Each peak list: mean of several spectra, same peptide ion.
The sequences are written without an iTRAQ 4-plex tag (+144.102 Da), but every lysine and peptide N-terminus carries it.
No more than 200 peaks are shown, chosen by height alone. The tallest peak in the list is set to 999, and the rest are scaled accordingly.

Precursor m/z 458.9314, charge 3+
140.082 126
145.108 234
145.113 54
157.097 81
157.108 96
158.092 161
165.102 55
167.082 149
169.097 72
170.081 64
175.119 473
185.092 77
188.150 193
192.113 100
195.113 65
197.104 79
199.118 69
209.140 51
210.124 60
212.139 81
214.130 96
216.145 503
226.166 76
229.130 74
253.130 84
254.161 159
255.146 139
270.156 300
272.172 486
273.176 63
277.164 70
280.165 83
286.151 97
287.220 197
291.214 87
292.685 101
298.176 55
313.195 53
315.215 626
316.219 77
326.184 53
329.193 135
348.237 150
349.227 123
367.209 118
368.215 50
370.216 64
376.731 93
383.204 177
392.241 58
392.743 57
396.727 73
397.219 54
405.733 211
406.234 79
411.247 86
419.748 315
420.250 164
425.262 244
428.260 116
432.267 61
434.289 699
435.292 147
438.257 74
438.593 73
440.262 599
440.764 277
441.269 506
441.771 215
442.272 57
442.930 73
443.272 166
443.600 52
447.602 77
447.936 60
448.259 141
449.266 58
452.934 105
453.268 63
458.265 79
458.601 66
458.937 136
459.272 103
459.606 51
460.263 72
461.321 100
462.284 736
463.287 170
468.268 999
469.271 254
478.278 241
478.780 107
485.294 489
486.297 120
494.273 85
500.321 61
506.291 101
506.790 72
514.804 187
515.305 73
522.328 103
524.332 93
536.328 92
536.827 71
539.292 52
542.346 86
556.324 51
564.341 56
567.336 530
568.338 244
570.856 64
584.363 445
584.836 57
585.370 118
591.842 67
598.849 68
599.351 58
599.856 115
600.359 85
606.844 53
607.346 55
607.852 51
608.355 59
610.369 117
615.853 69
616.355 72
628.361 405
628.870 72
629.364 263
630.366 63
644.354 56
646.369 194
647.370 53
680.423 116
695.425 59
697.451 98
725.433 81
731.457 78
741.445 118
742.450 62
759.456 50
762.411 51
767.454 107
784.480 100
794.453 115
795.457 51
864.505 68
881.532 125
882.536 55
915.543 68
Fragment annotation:
ion	m/z
y1	175.119
y2	272.172
y4	485.294
b1	216.145
b2	315.215
b3	462.284
b5	646.369
y1-H2O	157.108
y1-NH3	158.092
y2-H2O	254.161
y2-NH3	255.146
y3-NH3	411.247
y4-NH3	468.268
b5-H2O	628.361
a1	188.150
a2	287.220
a3	434.289
precursor+++	458.937
internal PS-CO	157.097
internal PS-H2O	167.082
internal PS	185.092
internal GR	214.130
tag ion	145.108
y2 isotope	273.176
b2 isotope	316.219
a3 isotope	435.292
precursor+++ isotope	459.272
precursor+++ 2nd isotope	459.606
b3 isotope	463.287
y4-NH3 isotope	469.271
y4 isotope	486.297
b5-H2O isotope	629.364
b5-H2O 2nd isotope	630.366
b5 isotope	647.370
Candidate: AVFPSMIGRPR
Confidence in the match: confident, 99%
Runners-up: none found
Modified residues: only the fixed ones | Chemical formula: C59[13C]3H103N18[15N]O14S | Monoisotopic mass: 1373.7724 Da | Share of listed intensity explained: 41% | Backbone bonds with an ion: 7 of 10

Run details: Source organism: Plasmodium falciparum. Fragmentation technique: HCD.